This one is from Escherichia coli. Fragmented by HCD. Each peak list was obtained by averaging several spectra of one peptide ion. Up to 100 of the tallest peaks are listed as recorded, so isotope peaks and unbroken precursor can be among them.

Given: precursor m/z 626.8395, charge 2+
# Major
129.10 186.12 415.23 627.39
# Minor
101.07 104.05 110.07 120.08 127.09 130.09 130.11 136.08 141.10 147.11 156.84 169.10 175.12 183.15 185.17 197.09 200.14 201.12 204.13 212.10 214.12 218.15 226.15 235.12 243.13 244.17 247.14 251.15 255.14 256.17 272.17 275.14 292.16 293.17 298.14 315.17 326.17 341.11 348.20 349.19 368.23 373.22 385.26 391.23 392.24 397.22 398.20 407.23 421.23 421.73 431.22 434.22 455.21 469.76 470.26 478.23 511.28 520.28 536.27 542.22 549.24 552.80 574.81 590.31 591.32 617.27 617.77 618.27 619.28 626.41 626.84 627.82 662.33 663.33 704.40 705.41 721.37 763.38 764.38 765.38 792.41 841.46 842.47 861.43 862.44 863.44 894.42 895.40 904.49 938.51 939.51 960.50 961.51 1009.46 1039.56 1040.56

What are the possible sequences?
1. NVTPHIIEMAK (almost certain, 99%)

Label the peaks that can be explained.
147.11 = y1 | 218.15 = y2 | 349.19 = y3 | 478.23 = y4 | 591.32 = y5 | 704.40 = y6 | 841.46 = y7 | 421.23 = y7^2 | 938.51 = y8 | 469.76 = y8^2 | 1039.56 = y9 | 520.28 = y9^2 | 214.12 = b2 | 315.17 = b3 | 904.49 = b8 | 129.10 = y1-18 | 130.09 = y1-17 | 200.14 = y2-18 | 201.12 = y2-17 | 511.28 = y9-18^2 | 197.09 = b2-17 | 298.14 = b3-17 | 186.12 = a2 | 626.84 = precursor^2 | 348.20 = int(PHI) | 721.37 = int(PHIIEM) | 104.05 = Imm-M | 110.07 = Imm-H | 130.11 = y1-18 iso1 | 421.73 = y7^2 iso1 | 470.26 = y8^2 iso1 | 705.41 = y6 iso1 | 842.47 = y7 iso1 | 939.51 = y8 iso1 | 1040.56 = y9 iso1